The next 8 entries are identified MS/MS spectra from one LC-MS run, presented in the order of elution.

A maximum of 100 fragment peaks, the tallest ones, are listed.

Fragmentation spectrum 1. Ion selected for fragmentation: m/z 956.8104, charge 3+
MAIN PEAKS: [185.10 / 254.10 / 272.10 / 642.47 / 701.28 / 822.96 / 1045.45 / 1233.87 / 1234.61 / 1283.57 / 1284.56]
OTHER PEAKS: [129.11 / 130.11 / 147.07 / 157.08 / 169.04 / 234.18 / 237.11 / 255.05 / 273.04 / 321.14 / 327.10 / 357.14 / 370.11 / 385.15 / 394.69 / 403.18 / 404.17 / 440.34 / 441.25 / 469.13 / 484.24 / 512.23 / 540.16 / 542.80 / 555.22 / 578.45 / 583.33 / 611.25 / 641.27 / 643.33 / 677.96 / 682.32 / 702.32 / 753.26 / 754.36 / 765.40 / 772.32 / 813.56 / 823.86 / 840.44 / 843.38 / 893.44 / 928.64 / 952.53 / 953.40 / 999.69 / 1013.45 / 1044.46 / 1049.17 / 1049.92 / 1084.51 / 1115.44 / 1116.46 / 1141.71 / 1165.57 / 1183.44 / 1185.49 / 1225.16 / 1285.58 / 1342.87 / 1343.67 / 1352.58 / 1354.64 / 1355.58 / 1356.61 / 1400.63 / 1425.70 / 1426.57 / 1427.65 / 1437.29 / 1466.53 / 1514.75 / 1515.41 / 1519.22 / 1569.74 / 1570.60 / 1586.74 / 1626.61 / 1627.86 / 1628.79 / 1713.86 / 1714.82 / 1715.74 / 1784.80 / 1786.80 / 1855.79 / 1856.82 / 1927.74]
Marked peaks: 147.07 (y1) | 404.17 (y3) | 843.38 (y8) | 1044.46 (y11) | 1115.44 (y12) | 1283.57 (y14) | 642.47 (y14++) | 1354.64 (y15) | 677.96 (y15++) | 1425.70 (y16) | 1569.74 (y18) | 1713.86 (y20) | 1784.80 (y21) | 1855.79 (y22) | 928.64 (y22++) | 999.69 (y24++) | 1141.71 (y28++) | 1185.49 (y29++) | 1233.87 (y30++) | 822.96 (y30+++) | 1342.87 (y32++) | 185.10 (b2) | 272.10 (b3) | 403.18 (b4) | 1013.45 (b12) | 1356.61 (b17) | 1514.75 (b19) | 254.10 (b3-H2O) | 385.15 (b4-H2O) | 1352.58 (b33-H2O++) | 157.08 (a2) | 129.11 (y1-H2O or y2-H2O++) | 701.28 (y6 or b8) | 772.32 (y7 or b9) | 1116.46 (y12 M+1) | 1284.56 (y14 M+1) | 1570.60 (y18 M+1) | 1714.82 (y20 M+1) | 1856.82 (y22 M+1)
Matches:
1. LASMPSGGAVAAAASGGSAAPAAGGSAAPAEEKK, 99%

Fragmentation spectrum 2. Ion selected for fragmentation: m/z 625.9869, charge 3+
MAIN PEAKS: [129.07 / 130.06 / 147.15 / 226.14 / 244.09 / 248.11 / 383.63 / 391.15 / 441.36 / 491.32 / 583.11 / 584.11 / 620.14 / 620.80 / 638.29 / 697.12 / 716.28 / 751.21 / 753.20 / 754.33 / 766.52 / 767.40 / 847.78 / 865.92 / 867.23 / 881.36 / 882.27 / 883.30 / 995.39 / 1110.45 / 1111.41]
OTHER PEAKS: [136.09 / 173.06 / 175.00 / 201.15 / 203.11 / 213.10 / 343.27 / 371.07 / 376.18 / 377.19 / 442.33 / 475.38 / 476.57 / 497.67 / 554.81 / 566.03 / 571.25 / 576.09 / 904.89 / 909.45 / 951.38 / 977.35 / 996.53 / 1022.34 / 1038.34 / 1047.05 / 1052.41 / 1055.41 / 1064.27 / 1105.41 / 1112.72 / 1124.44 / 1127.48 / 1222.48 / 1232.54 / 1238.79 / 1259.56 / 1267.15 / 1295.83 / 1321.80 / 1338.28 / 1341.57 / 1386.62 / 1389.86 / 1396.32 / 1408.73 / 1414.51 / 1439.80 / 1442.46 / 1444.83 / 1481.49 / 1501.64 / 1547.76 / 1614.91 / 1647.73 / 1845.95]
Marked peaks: 147.15 (y1) | 248.11 (y2) | 376.18 (y3) | 491.32 (y4) | 638.29 (y5) | 766.52 (y6) | 383.63 (y6++) | 881.36 (y7) | 497.67 (y8++) | 1408.73 (y12) | 554.81 (y14+++) | 371.07 (b3) | 583.11 (b5) | 882.27 (b8) | 995.39 (b9) | 1110.45 (b10) | 751.21 (b13++) | 865.92 (b15++) | 129.07 (y1-H2O) | 566.03 (b5-NH3) | 343.27 (a3) | 441.36 (y7++ or b8++) | 753.20 (b7 or y13++) | 883.30 (b8 M+1) | 996.53 (b9 M+1)
Matches:
1. (+42.01)-GDRPDLGEIDKFDKTK, 99%

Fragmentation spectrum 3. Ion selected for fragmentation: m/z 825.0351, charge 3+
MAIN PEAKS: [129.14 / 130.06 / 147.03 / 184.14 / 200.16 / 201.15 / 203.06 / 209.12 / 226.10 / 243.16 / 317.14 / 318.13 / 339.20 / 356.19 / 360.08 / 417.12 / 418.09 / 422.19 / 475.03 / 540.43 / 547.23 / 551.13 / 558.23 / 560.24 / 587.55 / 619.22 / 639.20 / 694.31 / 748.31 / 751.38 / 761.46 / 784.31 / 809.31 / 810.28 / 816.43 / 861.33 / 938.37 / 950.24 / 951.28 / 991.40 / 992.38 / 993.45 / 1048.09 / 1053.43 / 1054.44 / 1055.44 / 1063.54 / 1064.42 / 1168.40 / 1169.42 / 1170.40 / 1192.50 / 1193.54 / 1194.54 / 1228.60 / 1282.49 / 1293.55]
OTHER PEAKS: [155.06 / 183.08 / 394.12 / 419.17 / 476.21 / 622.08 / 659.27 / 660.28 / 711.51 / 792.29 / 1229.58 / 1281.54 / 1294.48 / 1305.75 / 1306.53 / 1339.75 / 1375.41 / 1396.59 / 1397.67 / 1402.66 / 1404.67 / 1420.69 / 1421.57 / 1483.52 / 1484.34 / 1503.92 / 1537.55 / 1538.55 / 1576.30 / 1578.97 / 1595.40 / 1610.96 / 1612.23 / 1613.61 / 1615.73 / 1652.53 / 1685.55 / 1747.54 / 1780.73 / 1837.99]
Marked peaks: 147.03 (y1) | 317.14 (y3) | 418.09 (y4) | 547.23 (y5) | 694.31 (y6) | 809.31 (y7) | 938.37 (y8) | 1053.43 (y9) | 1168.40 (y10) | 1281.54 (y11) | 1396.59 (y12) | 1483.52 (y13) | 243.16 (b2) | 560.24 (b5) | 659.27 (b6) | 861.33 (b8) | 1192.50 (b11) | 1420.69 (b13) | 792.29 (y7-NH3) | 226.10 (b2-NH3) | 1402.66 (b13-H2O) | 419.17 (y4 M+1) | 810.28 (y7 M+1) | 1054.44 (y9 M+1) | 1421.57 (b13 M+1) | 1484.34 (y13 M+1)
Matches:
1. NKPGYVSDESDIDDEDFETAVK, 99%

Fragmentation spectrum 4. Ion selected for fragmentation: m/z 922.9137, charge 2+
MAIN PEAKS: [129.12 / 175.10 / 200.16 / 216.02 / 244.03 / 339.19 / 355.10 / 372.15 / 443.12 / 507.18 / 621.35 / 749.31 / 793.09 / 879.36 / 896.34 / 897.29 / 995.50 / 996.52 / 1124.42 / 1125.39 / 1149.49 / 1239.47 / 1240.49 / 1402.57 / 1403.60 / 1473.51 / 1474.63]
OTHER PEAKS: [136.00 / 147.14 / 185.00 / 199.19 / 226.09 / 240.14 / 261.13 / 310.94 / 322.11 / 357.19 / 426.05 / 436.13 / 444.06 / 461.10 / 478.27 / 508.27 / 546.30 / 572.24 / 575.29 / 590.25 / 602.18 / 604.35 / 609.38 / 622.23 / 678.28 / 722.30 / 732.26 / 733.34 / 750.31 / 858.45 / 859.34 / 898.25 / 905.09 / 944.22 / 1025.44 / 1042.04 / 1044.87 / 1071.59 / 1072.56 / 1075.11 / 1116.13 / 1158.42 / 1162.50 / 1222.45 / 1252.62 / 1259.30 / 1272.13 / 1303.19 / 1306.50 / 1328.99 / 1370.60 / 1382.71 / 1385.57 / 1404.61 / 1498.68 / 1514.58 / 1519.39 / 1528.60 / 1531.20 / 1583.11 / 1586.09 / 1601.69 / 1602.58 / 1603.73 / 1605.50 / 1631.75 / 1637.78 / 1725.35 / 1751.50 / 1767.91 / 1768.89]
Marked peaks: 175.10 (y1) | 322.11 (y2) | 436.13 (y3) | 507.18 (y4) | 621.35 (y5) | 749.31 (y6) | 896.34 (y7) | 995.50 (y8) | 1124.42 (y9) | 1239.47 (y10) | 1402.57 (y11) | 1473.51 (y12) | 1601.69 (y13) | 244.03 (b2) | 372.15 (b3) | 443.12 (b4) | 732.26 (y6-NH3) | 879.36 (y7-NH3) | 1222.45 (y10-NH3) | 1385.57 (y11-NH3) | 226.09 (b2-H2O) | 355.10 (b3-NH3) | 426.05 (b4-NH3) | 216.02 (a2) | 136.00 (imm. Y) | 444.06 (b4 M+1) | 508.27 (y4 M+1) | 622.23 (y5 M+1) | 750.31 (y6 M+1) | 897.29 (y7 M+1) | 996.52 (y8 M+1) | 1125.39 (y9 M+1) | 1240.49 (y10 M+1) | 1403.60 (y11 M+1) | 1474.63 (y12 M+1) | 1602.58 (y13 M+1)
Matches:
1. NEQAYDEVFQNANFR, 99%

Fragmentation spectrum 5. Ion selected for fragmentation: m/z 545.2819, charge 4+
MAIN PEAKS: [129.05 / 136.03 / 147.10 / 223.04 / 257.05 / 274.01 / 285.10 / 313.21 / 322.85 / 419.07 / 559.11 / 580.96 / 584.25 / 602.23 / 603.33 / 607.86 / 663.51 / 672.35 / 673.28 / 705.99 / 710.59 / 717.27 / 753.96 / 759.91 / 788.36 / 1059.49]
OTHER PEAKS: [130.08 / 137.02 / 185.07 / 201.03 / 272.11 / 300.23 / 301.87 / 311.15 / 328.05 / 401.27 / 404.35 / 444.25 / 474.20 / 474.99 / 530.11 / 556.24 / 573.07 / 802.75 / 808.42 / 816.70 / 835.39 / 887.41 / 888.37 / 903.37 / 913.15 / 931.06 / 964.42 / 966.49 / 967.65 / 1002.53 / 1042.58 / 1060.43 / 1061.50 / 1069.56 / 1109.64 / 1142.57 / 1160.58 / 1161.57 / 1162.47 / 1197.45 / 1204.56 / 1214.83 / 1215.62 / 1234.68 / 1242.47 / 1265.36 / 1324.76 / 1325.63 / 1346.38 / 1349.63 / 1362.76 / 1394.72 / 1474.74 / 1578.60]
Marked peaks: 147.10 (y1) | 404.35 (y3) | 602.23 (y5) | 301.87 (y5++) | 717.27 (y6) | 788.36 (y7) | 887.41 (y8) | 444.25 (y8++) | 1002.53 (y9) | 1059.49 (y10) | 1160.58 (y11) | 580.96 (y11++) | 705.99 (y13++) | 129.05 (b2) | 285.10 (b4) | 584.25 (b7) | 888.37 (b19++) | 1042.58 (y10-NH3) | 1142.57 (y11-H2O) | 257.05 (b6++ or a4) | 556.24 (a7 or y16+++) | 136.03 (imm. Y) | 603.33 (y5 M+1) | 1060.43 (y10 M+1) | 1161.57 (y11 M+1)
Matches:
1. AGGVVEAAISYTGDVADPTRTK, 99%

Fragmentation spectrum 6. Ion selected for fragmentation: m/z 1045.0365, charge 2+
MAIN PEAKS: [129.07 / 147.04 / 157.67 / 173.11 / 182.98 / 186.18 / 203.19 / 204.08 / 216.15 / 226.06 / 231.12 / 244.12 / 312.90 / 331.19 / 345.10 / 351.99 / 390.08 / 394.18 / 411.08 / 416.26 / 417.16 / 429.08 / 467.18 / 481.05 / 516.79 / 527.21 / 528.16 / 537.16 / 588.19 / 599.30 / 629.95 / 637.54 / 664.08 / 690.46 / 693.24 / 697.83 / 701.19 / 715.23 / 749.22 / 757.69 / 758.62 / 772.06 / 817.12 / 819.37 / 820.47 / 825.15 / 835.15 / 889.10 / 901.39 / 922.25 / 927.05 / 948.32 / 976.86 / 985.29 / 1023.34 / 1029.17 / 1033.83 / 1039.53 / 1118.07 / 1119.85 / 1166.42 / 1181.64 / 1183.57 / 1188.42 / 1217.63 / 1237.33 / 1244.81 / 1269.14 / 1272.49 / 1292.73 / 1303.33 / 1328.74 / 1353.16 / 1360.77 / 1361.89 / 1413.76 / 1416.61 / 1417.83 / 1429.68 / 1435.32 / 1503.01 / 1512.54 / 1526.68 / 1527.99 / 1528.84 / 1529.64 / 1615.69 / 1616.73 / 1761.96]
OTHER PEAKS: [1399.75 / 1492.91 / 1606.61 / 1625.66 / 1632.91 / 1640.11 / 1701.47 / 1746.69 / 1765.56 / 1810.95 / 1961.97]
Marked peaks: 147.04 (y1) | 331.19 (y3) | 527.21 (y5) | 690.46 (y6) | 819.37 (y7) | 1360.77 (y13) | 1528.84 (y15) | 1615.69 (y16) | 231.12 (b2) | 345.10 (b3) | 1399.75 (b14) | 129.07 (y1-H2O) | 1413.76 (y14-H2O) | 203.19 (a2) | 820.47 (y7 M+1) | 1361.89 (y13 M+1) | 1529.64 (y15 M+1)
Matches:
1. MVNESPAGSVQGIEYPVAIK, 90%

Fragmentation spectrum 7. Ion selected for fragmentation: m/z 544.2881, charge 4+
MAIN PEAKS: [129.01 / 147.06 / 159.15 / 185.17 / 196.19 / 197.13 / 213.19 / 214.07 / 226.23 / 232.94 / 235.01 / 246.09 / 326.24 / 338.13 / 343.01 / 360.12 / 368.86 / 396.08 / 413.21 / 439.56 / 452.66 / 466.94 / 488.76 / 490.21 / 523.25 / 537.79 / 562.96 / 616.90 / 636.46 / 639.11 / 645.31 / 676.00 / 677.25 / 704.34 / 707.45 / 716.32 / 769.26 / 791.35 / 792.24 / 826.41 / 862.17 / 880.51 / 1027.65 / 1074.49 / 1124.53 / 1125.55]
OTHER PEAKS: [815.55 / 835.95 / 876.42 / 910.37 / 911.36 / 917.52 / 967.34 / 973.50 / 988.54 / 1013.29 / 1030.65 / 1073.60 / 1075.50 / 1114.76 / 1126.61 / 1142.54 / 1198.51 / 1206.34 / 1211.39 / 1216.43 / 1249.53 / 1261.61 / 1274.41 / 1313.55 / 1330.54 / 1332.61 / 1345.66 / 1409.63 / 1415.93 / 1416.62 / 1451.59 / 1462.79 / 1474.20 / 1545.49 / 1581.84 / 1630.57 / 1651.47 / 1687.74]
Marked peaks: 147.06 (y1) | 523.25 (y4) | 880.51 (y7) | 1027.65 (y8) | 1124.53 (y9) | 562.96 (y9++) | 1261.61 (y10) | 967.34 (y16++) | 645.31 (y16+++) | 826.41 (b14++) | 129.01 (y1-H2O) | 214.07 (a2) | 769.26 (b13++ or y12++) | 1125.55 (y9 M+1)
Matches:
1. QIPDLAFKHPFELDTFQK, 90%

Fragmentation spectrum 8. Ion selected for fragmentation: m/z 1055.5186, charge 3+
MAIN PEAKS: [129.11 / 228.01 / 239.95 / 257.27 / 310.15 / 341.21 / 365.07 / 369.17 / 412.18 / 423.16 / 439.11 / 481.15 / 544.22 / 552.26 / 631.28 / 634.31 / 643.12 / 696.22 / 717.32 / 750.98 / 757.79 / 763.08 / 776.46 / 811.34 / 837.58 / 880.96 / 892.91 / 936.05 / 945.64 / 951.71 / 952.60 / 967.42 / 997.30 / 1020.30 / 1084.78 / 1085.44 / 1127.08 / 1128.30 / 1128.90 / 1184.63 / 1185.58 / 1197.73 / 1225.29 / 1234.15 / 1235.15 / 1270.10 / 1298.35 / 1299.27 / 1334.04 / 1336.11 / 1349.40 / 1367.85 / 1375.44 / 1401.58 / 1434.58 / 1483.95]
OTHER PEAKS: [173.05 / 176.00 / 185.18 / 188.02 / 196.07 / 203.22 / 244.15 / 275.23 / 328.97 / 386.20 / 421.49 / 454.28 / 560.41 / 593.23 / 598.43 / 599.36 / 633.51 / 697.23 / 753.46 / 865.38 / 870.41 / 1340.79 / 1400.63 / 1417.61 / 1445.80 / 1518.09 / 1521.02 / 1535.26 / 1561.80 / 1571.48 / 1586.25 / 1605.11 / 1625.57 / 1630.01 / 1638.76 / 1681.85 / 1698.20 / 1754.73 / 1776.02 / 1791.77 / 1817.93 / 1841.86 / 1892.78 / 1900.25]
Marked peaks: 310.15 (y2) | 423.16 (y3) | 552.26 (y4) | 696.22 (y6) | 952.60 (y9) | 1400.63 (y13) | 870.41 (y16++) | 1084.78 (y20++) | 1128.30 (y21++) | 1184.63 (y22++) | 1234.15 (y23++) | 1298.35 (y25++) | 1334.04 (y26++) | 386.20 (b4) | 239.95 (b3-H2O) | 369.17 (b4-NH3) | 481.15 (b5-H2O) | 697.23 (y6 M+1)
Matches:
1. GTVQLAGAVISPSDEDSHTFTVNAASGELYK, 99%

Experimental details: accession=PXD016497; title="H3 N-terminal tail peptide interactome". Organism of origin: Xenopus laevis. Experimental condition: material: egg extract; extract: biotinylated H3.3 N-terminal tail peptide pull-down, streptavidin beads. The digestion used trypsin. Fragmentation was carried out by HCD, with Orbitrap Fusion as the instrument. Fragment masses are of low resolution, good to about 0.5 m/z.